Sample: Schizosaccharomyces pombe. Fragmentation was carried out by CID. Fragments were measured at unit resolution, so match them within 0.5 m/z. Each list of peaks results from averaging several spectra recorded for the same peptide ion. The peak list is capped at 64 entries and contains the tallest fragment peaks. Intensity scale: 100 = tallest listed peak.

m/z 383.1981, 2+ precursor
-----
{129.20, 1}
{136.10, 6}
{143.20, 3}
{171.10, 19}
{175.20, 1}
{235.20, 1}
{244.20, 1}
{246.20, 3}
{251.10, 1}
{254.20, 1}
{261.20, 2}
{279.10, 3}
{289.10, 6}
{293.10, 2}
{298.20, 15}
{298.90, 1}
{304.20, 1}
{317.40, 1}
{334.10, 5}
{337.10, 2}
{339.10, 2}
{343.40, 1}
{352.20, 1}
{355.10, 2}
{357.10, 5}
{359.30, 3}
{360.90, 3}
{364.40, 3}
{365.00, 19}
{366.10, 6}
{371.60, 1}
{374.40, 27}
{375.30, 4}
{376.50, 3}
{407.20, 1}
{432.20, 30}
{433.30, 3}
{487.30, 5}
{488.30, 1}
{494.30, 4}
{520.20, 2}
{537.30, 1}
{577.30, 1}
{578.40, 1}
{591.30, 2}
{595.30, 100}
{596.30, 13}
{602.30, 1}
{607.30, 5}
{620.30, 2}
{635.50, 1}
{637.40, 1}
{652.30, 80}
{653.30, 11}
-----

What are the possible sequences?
{"IGYGNNK": 0.99}

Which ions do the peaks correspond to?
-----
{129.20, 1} [none]
{136.10, 6} [imm(Y)]
{143.20, 3} [a2]
{171.10, 19} [b2]
{175.20, 1} [none]
{235.20, 1} [none]
{244.20, 1} [none]
{246.20, 3} [none]
{251.10, 1} [none]
{254.20, 1} [none]
{261.20, 2} [none]
{279.10, 3} [none]
{289.10, 6} [none]
{293.10, 2} [none]
{298.20, 15} [y5++]
{298.90, 1} [none]
{304.20, 1} [none]
{317.40, 1} [none]
{334.10, 5} [b3]
{337.10, 2} [none]
{339.10, 2} [none]
{343.40, 1} [none]
{352.20, 1} [none]
{355.10, 2} [none]
{357.10, 5} [y3-H2O]
{359.30, 3} [none]
{360.90, 3} [none]
{364.40, 3} [none]
{365.00, 19} [none]
{366.10, 6} [none]
{371.60, 1} [none]
{374.40, 27} [prec-H2O++]
{375.30, 4} [none]
{376.50, 3} [none]
{407.20, 1} [none]
{432.20, 30} [y4]
{433.30, 3} [y4 isotope]
{487.30, 5} [b5-H2O]
{488.30, 1} [none]
{494.30, 4} [none]
{520.20, 2} [none]
{537.30, 1} [none]
{577.30, 1} [none]
{578.40, 1} [none]
{591.30, 2} [none]
{595.30, 100} [y5]
{596.30, 13} [y5 isotope]
{602.30, 1} [none]
{607.30, 5} [none]
{620.30, 2} [none]
{635.50, 1} [none]
{637.40, 1} [none]
{652.30, 80} [y6]
{653.30, 11} [y6 isotope]
-----

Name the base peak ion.
The peak at m/z 595.30 comes from y5, that is, the last 5 residues (YGNNK), charge 1+.

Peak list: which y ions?
y4, y5 and y6.

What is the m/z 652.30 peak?
The peak at m/z 652.30 belongs to y6, i.e. the last 6 residues (GYGNNK), charge 1+.

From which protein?
Large ribosomal subunit protein eL32A (rpl3202, P79015), residues 52 to 58 (shared; other genes: 1).